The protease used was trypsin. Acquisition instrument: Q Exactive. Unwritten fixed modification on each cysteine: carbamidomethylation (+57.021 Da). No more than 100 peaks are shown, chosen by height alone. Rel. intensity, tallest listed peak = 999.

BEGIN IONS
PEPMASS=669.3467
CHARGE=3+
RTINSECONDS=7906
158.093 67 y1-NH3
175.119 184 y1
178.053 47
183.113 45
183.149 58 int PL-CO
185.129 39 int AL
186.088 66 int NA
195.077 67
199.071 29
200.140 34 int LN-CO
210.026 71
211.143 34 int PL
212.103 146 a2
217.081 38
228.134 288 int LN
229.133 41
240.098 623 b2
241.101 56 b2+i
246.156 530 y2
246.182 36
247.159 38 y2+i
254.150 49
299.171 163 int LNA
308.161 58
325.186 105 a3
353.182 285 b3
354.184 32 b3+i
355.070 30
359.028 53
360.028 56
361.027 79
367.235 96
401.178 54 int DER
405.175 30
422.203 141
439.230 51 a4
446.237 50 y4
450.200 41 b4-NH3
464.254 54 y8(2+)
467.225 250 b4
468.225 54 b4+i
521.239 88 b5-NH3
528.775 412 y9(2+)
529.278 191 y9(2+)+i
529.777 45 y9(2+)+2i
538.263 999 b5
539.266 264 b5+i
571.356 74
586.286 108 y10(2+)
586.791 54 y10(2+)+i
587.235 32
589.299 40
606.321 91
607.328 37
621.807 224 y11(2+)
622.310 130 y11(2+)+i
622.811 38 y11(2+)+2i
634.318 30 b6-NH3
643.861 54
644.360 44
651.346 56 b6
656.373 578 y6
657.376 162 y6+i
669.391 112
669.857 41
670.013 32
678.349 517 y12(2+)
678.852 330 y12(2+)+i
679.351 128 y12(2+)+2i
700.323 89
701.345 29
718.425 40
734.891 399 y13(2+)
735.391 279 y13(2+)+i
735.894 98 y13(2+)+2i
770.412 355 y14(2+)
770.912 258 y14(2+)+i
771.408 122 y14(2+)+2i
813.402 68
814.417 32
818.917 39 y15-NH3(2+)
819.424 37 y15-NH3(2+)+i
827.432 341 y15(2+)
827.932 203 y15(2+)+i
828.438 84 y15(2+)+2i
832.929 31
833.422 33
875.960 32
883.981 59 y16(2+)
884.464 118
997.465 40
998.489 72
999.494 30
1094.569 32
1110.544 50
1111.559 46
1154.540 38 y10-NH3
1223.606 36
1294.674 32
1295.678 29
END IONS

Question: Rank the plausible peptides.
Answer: (-17.03)-QQLNALLADERDPLAEAR
Confidence: 99%

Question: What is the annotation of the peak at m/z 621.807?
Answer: The ion y11(2+) gives the peak at m/z 621.807; it corresponds to the last 11 residues (ADERDPLAEAR), charge 2+.